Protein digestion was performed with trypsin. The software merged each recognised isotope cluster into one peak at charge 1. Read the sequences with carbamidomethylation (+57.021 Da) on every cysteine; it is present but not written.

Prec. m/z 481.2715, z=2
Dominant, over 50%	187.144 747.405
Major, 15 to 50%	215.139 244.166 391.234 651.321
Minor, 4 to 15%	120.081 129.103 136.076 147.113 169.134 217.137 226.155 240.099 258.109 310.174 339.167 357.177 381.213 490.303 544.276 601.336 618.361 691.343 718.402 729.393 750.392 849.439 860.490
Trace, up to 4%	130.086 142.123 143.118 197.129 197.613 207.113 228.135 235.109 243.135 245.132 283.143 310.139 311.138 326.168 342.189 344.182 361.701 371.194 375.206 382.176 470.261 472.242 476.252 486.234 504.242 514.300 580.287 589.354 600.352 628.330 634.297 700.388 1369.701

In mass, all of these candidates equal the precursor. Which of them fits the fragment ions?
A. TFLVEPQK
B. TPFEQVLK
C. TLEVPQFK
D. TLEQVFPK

Choice D, TLEQVFPK.

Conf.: 0.99
Matched peaks:
187.144 → a2
747.405 → y6
244.166 → y2
391.234 → y3
215.139 → b2
357.177 → internal EQV
618.361 → y5
147.113 → y1
339.167 → internal EQV-18
729.393 → y6-18
258.109 → internal EQ
120.081 → Imm-F
860.490 → y7
490.303 → y4
601.336 → y5-17
129.103 → y1-18
226.155 → y2-18
240.099 → internal EQ-18
504.242 → internal EQVF
130.086 → y1-17
243.135 → internal LE
371.194 → internal LEQ
228.135 → internal QV
375.206 → internal QVF
344.182 → b3
326.168 → b3-18
197.129 → b2-18
472.242 → b4
470.261 → internal LEQV